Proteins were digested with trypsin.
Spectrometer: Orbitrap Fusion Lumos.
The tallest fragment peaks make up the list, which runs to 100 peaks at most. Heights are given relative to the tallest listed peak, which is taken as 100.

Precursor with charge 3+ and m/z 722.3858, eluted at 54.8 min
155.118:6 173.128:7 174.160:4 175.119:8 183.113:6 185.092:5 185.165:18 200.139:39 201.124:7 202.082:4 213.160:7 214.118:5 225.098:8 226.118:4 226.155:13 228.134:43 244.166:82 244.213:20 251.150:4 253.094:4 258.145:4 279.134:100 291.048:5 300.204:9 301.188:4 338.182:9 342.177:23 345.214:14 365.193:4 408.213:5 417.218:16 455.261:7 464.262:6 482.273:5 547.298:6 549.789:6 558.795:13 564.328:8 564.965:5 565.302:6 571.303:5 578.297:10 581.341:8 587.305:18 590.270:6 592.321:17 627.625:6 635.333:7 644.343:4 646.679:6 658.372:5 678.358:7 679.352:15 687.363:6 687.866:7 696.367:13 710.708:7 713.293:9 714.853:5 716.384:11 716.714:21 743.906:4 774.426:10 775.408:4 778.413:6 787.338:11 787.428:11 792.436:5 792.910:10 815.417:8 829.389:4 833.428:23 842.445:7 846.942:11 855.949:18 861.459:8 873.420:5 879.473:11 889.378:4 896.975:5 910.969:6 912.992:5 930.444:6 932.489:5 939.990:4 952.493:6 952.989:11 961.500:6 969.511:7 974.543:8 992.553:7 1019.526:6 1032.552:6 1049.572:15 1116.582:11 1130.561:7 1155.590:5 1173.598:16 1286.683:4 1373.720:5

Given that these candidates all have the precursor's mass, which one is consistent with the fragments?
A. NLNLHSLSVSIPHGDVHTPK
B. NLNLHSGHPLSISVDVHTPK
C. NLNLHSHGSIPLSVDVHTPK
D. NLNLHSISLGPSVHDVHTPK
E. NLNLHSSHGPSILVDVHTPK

Option D: NLNLHSISLGPSVHDVHTPK. Number of matched b and y ions: 23 for A, 19 for B, 19 for C, 33 for D and 18 for E.

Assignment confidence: 99%
Labelled peaks:
173.13 int(SI-CO)
183.11 int(SI-H2O)
185.09 int(PS)
200.14 a2
201.12 int(SI)
225.10 int(HS)
226.16 y2-H2O
228.13 b2
244.17 y2
251.15 int(LH)
253.09 int(HD)
258.15 int(SLG)
338.18 int(LHS)
342.18 b3
345.21 y3
365.19 int(NLH)
408.21 y7-H2O++
417.22 y7++
455.26 b4
464.26 y4-H2O
482.27 y4
549.79 y10-H2O++
558.80 y10++
564.33 a5
565.30 b11-NH3++
578.30 y11-H2O++
581.34 y5
587.31 y11++
592.32 b5
635.33 y12-NH3++
646.68 y18+++
678.36 y6-H2O
679.35 b6
687.36 y13++
687.87 y13++ 13C
696.37 y6
716.38 precursor-H2O+++
716.71 precursor-NH3+++
743.91 y14++
774.43 b7-H2O
775.41 b7-NH3
778.41 y15-H2O++
787.43 y15++
792.44 b7
792.91 b15++
815.42 y7-H2O
833.43 y7
842.45 b16++
846.94 y16-H2O++
855.95 y16++
861.46 b8-H2O
879.47 b8
910.97 b17++
932.49 y8
952.49 b18-H2O++
952.99 b18-NH3++
961.50 b18++
969.51 y18++
974.54 b9-H2O
992.55 b9
1019.53 y9
1032.55 b10-NH3
1049.57 b10
1116.58 y10
1155.59 y11-H2O
1173.60 y11
1286.68 y12
1373.72 y13